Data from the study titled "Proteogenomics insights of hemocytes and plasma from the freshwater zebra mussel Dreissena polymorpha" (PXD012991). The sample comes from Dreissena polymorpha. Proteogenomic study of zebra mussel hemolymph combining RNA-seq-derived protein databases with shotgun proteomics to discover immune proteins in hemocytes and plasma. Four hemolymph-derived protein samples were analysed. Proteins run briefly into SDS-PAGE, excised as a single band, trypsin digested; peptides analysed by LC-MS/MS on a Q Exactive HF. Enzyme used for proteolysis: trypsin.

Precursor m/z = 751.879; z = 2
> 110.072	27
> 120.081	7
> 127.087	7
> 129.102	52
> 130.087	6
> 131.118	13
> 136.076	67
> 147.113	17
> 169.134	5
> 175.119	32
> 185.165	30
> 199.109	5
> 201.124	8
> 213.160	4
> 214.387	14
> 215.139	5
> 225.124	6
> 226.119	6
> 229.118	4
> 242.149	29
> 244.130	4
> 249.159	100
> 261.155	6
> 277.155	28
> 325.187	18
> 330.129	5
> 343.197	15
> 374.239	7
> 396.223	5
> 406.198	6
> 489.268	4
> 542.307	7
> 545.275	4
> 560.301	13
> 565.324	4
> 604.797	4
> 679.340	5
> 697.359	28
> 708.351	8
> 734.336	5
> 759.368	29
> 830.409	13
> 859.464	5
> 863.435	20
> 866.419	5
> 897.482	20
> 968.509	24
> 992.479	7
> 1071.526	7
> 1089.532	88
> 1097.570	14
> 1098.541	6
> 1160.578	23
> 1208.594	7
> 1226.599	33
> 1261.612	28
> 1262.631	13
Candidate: YIEEATVHADLNK
Certainty: 99%
Close rivals: -
Modifications: none
Formula: C66H103N17O23
Bonds covered: 10 of 12
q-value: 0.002
Species: Dreissena polymorpha
Precursor neutral mass: 1501.743 Da
Peak identities:
> 110.072	27 immonium H
> 120.081	7 n/a
> 127.087	7 n/a
> 129.102	52 y1-H2O
> 130.087	6 y1-NH3
> 131.118	13 n/a
> 136.076	67 immonium Y
> 147.113	17 y1
> 169.134	5 n/a
> 175.119	32 n/a
> 185.165	30 n/a
> 199.109	5 n/a
> 201.124	8 internal-TV
> 213.160	4 n/a
> 214.387	14 n/a
> 215.139	5 n/a
> 225.124	6 n/a
> 226.119	6 n/a
> 229.118	4 internal-DL
> 242.149	29 n/a
> 244.130	4 y2-NH3
> 249.159	100 a2
> 261.155	6 y2
> 277.155	28 b2
> 325.187	18 n/a
> 330.129	5 internal-EEA
> 343.197	15 n/a
> 374.239	7 y3
> 396.223	5 n/a
> 406.198	6 b3
> 489.268	4 y4
> 542.307	7 n/a
> 545.275	4 n/a
> 560.301	13 y5
> 565.324	4 n/a
> 604.797	4 y11-H2O 2+
> 679.340	5 y6-H2O
> 697.359	28 y6
> 708.351	8 n/a
> 734.336	5 n/a
> 759.368	29 n/a
> 830.409	13 n/a
> 859.464	5 n/a
> 863.435	20 n/a
> 866.419	5 n/a
> 897.482	20 y8
> 968.509	24 y9
> 992.479	7 n/a
> 1071.526	7 n/a
> 1089.532	88 n/a
> 1097.570	14 y10
> 1098.541	6 n/a
> 1160.578	23 n/a
> 1208.594	7 y11-H2O
> 1226.599	33 y11
> 1261.612	28 n/a
> 1262.631	13 n/a